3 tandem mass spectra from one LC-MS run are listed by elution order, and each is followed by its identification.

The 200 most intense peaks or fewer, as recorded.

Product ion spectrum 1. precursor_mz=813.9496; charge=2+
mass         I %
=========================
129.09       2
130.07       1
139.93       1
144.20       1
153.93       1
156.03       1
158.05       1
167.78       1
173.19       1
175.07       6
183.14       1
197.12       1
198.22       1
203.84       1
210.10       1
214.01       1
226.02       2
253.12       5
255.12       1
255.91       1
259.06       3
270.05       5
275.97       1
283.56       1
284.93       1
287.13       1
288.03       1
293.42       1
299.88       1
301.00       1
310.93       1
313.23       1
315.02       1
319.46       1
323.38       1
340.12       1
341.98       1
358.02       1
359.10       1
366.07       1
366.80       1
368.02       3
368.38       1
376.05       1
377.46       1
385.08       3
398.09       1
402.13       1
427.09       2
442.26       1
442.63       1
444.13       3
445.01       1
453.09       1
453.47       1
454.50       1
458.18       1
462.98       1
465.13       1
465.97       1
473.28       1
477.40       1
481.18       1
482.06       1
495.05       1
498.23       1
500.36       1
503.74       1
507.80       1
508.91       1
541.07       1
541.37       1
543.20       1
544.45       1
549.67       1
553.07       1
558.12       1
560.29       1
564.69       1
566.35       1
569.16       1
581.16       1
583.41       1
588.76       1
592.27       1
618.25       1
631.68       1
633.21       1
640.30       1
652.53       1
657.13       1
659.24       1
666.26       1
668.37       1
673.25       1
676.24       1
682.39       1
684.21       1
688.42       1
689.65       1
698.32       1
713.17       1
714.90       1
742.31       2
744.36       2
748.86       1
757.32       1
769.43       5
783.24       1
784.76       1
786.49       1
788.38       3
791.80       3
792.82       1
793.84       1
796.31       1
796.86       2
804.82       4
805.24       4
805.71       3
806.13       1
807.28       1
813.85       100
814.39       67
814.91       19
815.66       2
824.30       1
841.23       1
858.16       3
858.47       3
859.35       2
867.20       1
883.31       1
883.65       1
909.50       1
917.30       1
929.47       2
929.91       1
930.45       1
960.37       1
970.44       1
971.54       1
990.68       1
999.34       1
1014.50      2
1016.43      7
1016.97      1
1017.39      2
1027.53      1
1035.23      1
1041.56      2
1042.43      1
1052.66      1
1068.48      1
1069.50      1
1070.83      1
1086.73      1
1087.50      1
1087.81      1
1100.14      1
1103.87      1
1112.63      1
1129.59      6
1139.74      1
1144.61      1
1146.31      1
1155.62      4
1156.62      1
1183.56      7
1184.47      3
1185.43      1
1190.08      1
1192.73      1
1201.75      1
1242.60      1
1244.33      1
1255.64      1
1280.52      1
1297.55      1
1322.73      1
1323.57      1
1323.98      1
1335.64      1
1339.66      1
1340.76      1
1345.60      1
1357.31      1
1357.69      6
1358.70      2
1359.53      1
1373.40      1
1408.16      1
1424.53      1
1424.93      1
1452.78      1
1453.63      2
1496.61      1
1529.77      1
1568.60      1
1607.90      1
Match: IRDLLSANSVNPATR
Assignment confidence: near certain
Other candidates: -
Peak labels: y10 1016.43 | b11 1183.56 | y11 1129.59 | y1 175.07 | y13 1357.69 | b2-NH3 253.12 | b7 769.43 | b2 270.05 | precursor-H2O++ 804.82 | y8 858.47 | b11 isotope 1184.47 | y4 444.13 | b3 385.08 | b3-NH3 368.02 | y7 744.36 | y9 929.47 | y13 isotope 1358.70 | y8 isotope 859.35 | b8 883.31 | b10 1069.50 | b4-NH3 481.18 | y5 558.12 | b9 970.44 | y12 1242.60 | b4 498.23 | y2 275.97 | b14 1452.78 | y6 657.13 | b6 698.32 | b12 1280.52 | b9 isotope 971.54 | y6-NH3 640.30 | y4 isotope 445.01 | y5-NH3 541.07

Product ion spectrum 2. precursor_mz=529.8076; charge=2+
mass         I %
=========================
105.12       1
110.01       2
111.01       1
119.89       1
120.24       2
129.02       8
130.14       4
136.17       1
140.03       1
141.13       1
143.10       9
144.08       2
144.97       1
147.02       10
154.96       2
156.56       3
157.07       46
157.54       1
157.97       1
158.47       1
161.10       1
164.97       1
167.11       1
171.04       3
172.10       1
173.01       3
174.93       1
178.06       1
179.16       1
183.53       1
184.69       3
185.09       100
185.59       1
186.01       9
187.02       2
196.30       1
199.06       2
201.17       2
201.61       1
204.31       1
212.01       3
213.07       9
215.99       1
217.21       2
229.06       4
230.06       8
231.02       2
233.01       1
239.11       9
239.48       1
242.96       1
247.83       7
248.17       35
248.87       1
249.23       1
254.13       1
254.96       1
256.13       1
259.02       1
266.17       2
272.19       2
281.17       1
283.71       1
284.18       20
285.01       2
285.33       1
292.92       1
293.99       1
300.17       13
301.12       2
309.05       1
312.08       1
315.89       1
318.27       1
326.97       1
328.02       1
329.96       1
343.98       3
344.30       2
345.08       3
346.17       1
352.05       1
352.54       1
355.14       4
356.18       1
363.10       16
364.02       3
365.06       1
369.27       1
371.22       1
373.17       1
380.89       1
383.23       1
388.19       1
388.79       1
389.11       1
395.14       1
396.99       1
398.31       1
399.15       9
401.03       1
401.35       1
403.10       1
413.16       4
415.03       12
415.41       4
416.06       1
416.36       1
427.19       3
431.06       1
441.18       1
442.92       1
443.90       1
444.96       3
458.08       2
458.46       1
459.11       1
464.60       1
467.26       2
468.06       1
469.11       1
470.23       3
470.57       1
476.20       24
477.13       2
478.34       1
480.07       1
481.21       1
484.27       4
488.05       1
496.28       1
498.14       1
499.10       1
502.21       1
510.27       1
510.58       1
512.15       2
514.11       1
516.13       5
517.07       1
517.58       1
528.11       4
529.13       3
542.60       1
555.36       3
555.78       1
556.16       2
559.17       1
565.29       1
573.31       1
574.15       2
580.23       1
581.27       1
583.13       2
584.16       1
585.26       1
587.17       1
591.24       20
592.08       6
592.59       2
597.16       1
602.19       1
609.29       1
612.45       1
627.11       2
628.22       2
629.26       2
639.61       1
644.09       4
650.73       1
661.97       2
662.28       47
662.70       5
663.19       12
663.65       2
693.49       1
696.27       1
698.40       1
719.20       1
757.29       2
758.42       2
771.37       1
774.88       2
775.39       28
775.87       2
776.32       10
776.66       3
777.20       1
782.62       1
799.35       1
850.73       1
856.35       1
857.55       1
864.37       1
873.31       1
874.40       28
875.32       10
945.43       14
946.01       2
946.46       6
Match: IAVIADLDTK
Assignment confidence: near certain
Other candidates: -
Peak labels: b2 185.09 | y6 662.28 | a2 157.07 | y2 248.17 | y7 775.39 | y8 874.40 | y4 476.20 | b3 284.18 | y5 591.24 | y3 363.10 | y9 945.43 | y8 isotope 875.32 | y1 147.02 | y1-H2O 129.02 | y2-H2O 230.06 | y5 isotope 592.08 | y3 isotope 364.02 | y7-H2O 757.29 | y4 isotope 477.13

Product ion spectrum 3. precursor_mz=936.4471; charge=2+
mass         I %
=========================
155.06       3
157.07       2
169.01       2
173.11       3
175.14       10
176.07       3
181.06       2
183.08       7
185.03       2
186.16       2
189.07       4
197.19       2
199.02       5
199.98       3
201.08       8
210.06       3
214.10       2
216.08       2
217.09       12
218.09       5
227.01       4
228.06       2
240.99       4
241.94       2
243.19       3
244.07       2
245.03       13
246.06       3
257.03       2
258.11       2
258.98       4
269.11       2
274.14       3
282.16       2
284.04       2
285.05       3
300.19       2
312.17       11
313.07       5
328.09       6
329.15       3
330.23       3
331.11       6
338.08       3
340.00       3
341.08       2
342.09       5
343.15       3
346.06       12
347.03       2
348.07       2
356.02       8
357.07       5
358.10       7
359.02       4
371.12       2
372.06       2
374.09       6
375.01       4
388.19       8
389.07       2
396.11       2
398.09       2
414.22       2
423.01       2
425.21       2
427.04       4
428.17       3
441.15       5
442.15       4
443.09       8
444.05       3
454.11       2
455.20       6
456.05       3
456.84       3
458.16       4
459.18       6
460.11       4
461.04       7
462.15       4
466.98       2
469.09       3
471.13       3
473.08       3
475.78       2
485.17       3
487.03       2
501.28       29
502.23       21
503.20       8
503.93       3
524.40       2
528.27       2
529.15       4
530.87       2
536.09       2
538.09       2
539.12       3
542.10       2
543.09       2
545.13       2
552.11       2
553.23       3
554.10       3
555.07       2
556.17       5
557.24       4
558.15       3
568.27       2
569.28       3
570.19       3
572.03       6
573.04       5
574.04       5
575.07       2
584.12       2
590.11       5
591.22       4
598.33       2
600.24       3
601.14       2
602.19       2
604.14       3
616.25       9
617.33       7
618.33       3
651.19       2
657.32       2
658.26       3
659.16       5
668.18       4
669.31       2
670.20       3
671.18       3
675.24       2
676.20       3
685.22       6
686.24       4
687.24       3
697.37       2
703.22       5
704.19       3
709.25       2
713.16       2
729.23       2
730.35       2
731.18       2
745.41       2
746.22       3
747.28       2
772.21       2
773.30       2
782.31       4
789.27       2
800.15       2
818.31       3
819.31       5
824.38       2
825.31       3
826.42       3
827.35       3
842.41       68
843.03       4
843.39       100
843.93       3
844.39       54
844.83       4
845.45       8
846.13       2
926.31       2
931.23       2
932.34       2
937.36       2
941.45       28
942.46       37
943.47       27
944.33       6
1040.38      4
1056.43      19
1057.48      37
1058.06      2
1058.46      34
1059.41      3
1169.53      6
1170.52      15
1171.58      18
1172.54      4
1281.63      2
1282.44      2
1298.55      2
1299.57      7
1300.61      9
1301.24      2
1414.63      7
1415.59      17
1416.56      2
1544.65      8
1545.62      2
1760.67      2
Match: ISEEDELDVPEDINVR
Assignment confidence: near certain
Other candidates: -
Peak labels: y7 842.41 | y4 501.28 | y8 941.45 | y9 1056.43 | b3-H2O 312.17 | y1 175.14 | y5 616.25 | b2 201.08 | y3 388.19 | b2-H2O 183.08 | b4 459.18 | y10 1169.53 | b6-H2O 685.22 | b6 703.22 | b4-H2O 441.15 | b5-H2O 556.17 | b3 330.23 | a2 173.11 | y2 274.14 | y5-H2O 598.33 | a6 675.24 | y1-H2O 157.07 | y3 isotope 389.07

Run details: Digestion of the proteins employed trypsin. Fragmentation was carried out by HCD. Fragment masses are of low resolution, good to about 0.5 m/z.